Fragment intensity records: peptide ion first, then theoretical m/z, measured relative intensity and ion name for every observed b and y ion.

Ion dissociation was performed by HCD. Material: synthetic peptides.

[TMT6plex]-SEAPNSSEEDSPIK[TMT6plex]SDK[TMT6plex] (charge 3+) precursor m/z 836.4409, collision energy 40
(446.245 1000) b2+;(376.276 950) y1+;(517.282 770) b3+;(616.884 460) y7++;(578.335 390) y3+;
(317.202 270) b1+;(573.368 210) y6++;(1275.554 200) b10+;(728.378 140) b5+;(935.593 130) y4+;
(468.300 120) y4++;(902.442 120) b7+;(1031.484 120) b8+;(491.303 110) y2+;(996.020 110) y14++;
(1160.527 90) b9+;(1145.729 80) y6+;(846.956 60) y11++;(1066.523 60) b16++;(1232.761 60) y7+;
(614.335 50) b4+

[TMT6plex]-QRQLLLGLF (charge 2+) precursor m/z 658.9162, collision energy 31
(576.377 1000) b8++;(519.835 910) b7++;(491.324 510) b6++;(1038.662 410) b7+;(434.782 220) b5++;
(166.086 160) y1+;(868.557 160) b5+;(981.641 140) b6+;(279.170 110) y2+;(378.240 100) b4++;
(1151.746 100) b8+;(959.604 90) y8+;(755.473 60) b4+

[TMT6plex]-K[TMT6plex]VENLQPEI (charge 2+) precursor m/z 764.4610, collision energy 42
(465.295 1000) b4++;(929.582 410) b4+;(587.428 290) b1+;(521.837 280) b5++;(585.866 210) b6++;
(358.197 180) y3+;(815.539 140) b3+;(1042.666 110) b5+;(686.497 90) b2+;(1170.725 50) b6+;
(261.145 40) y2+;(132.102 20) y1+

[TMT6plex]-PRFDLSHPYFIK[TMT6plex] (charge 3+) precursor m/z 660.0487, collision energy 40
(376.276 1000) y1+;(489.360 490) y2+;(636.428 470) y3+;(745.419 370) b4+;(799.492 280) y4+;
(373.213 270) b4++;(945.536 180) b6+;(896.544 150) y5+;(1082.594 120) b7+;(541.801 100) b7++;
(473.271 80) b6++;(858.503 80) b5+;(630.393 50) b3+;(429.755 40) b5++;(483.324 30) b2+;
(590.327 20) b8++

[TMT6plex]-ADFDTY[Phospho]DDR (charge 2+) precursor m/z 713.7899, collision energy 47
(175.119 1000) y1+;(290.146 890) y2+;(416.234 550) b2+;(678.330 370) b4+;(301.207 140) b1+;
(749.250 120) y5+;(563.303 100) b3+;(405.173 50) y3+;(779.377 50) b5+;(1011.346 30) y7+;
(648.203 20) y4+;(864.277 20) y6+

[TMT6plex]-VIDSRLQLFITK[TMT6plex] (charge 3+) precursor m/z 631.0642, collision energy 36
(667.922 1000) y9++;(557.350 525) b3+;(477.323 175) y2+;(737.476 150) y4+;(590.407 125) y3+;
(329.239 100) b1+;(376.276 100) y1+;(781.977 100) y11++;(850.560 75) y5+;(400.745 50) b5++;
(442.323 50) b2+;(651.393 50) b9++;(707.935 50) b10++;(521.316 25) b7++;(577.858 25) b8++;
(758.458 25) b11++;(978.619 25) y6+;(1091.703 25) y7+

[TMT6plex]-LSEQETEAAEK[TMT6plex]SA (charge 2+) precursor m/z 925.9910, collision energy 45
(343.254 1000) b1+;(559.329 740) b3+;(430.286 560) b2+;(816.430 560) b5+;(534.345 390) y3+;
(687.387 390) b4+;(1046.520 310) b7+;(663.387 300) y4+;(734.425 240) y5+;(1117.557 210) b8+;
(805.462 160) y6+;(1035.552 80) y8+;(1188.595 80) b9+;(934.504 70) y7+

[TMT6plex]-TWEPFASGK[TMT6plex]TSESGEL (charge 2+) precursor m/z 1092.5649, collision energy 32
(646.340 1000) b3+;(890.461 470) b5+;(1027.018 430) b15++;(1538.790 360) y13+;(331.218 310) b1+;
(517.297 230) b2+;(731.908 150) b9++;(933.986 150) b13++;(961.498 150) b6+;(1223.632 150) y10+;
(782.432 130) b10++;(962.496 110) b14++;(825.948 100) b11++;(769.899 80) y13++;(1136.600 80) y9+;
(1048.530 70) b7+;(1294.669 70) y11+;(1667.833 50) y14+;(743.393 40) b4+;(1079.578 30) y8+;
(1853.912 30) y15+;(1105.552 20) b8+;(1441.737 20) y12+

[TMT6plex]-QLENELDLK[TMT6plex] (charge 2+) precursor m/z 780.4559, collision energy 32
(489.360 1000) y2+;(358.229 550) b1+;(1071.552 550) b7+;(376.276 320) y1+;(600.355 270) b3+;
(843.441 230) b5+;(471.313 220) b2+;(1202.683 200) y8+;(604.387 180) y3+;(717.471 170) y4+;
(960.556 160) y6+;(1089.599 130) y7+;(714.398 120) b4+;(956.525 100) b6+;(1184.636 90) b8+;
(846.513 70) y5+;(359.239 40) y4++

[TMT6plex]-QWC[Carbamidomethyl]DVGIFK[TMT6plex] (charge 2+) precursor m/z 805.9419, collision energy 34
(819.366 1000) b4+;(376.276 849) y1+;(358.229 812) b1+;(792.518 736) y5+;(693.450 604) y4+;
(523.344 585) y2+;(544.308 283) b2+;(1253.655 264) y8+;(975.456 245) b6+;(1088.540 245) b7+;
(1067.576 226) y7+;(907.545 208) y6+;(918.434 208) b5+;(704.339 151) b3+;(636.428 94) y3+

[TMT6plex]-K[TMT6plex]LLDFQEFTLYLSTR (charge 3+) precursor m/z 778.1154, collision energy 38
(464.815 1000) b4++;(666.900 380) b7++;(602.379 290) b6++;(1000.546 200) y8+;(790.958 190) b9++;
(853.478 180) y7+;(175.119 170) y1+;(740.434 150) b8++;(1129.589 140) y9+;(350.760 130) b2++;
(639.346 130) y5+;(407.302 120) b3++;(538.349 120) b5++;(752.430 110) y6+;(294.218 100) b1++;
(1404.716 100) y11+;(476.283 70) y4+;(928.623 70) b4+;(1257.647 70) y10+;(587.428 50) b1+;
(363.199 40) y3+;(847.500 40) b10++;(276.167 30) y2+;(700.512 30) b2+;(1519.743 30) y12+;
(1075.692 20) b5+

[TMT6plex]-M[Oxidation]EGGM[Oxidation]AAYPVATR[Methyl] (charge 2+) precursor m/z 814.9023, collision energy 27
(189.135 1000) y1+;(557.341 840) y5+;(506.248 800) b2+;(377.206 730) b1+;(1072.464 580) b8+;
(1123.556 390) y11+;(720.404 370) y6+;(791.441 300) y7+;(909.401 300) b7+;(1252.599 290) y12+;
(361.219 200) y3+;(1440.670 200) b12+;(862.478 180) y8+;(563.270 160) b3+;(620.291 140) b4+;
(767.327 130) b5+;(1009.514 130) y9+;(838.364 110) b6+;(1066.535 100) y10+;(1268.585 90) b10+;
(290.182 60) y2+

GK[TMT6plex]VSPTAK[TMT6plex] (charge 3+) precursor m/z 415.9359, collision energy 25
(645.413 1000) y4+;(323.210 940) y4++;(415.287 810) b2+;(514.355 780) b3+;(601.387 690) b4+;
(416.260 570) y6++;(447.313 540) y2+;(548.361 440) y3+;(301.197 430) b4++;(376.276 340) y1+;
(366.726 150) y5++;(349.724 60) b5++;(400.247 40) b6++;(732.445 40) y5+;(274.684 30) y3++;
(224.160 20) y2++

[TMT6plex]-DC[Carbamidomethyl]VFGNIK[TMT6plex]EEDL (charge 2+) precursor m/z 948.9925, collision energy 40
(505.228 1000) b2+;(922.429 780) b6+;(345.197 750) b1+;(604.296 530) b3+;(751.365 400) b4+;
(862.472 310) y5+;(808.386 300) b5+;(1035.513 260) b7+;(883.445 240) b11++;(1146.620 180) y8+;
(696.889 150) b8++;(975.556 150) y6+;(1293.689 130) y9+;(761.410 90) b9++;(825.932 90) b10++;
(1089.599 80) y7+